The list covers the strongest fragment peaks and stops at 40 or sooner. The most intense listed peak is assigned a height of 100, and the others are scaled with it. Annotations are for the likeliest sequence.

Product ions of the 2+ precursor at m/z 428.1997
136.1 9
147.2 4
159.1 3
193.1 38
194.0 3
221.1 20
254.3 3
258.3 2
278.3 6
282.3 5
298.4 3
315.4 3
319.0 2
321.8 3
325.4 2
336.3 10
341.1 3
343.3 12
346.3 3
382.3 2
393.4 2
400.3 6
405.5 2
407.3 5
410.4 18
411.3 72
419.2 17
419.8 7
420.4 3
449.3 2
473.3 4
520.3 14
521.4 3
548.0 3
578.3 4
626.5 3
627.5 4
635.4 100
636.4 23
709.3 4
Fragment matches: 147.2 [y1]; 278.3 [y2]; 407.3 [y3]; 520.3 [y4]; 635.4 [y5]; 221.1 [b2]; 336.3 [b3]; 449.3 [b4]; 578.3 [b5]; 709.3 [b6]; 193.1 [a2]; 419.2 [prec-H2O^2+]; 136.1 [Imm-Y]; 521.4 [y4 isotope]; 636.4 [y5 isotope]
Interpretation: GYDLEMK
Est. probability: 0.99
PTMs: none
Elemental formula: C37H58N8O13S
Theoretical neutral mass: 854.3844 Da
Error: +0.5 ppm
Share of listed intensity explained: 60%
Cleavages seen: 5 of 6
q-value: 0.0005

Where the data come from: The study covers Bathymodiolus thermophilus and Bathymodiolus azoricus. Recorded for this sample: material: gill tissue. Digestion: trypsin. Fragment m/z values are accurate only to about 0.5.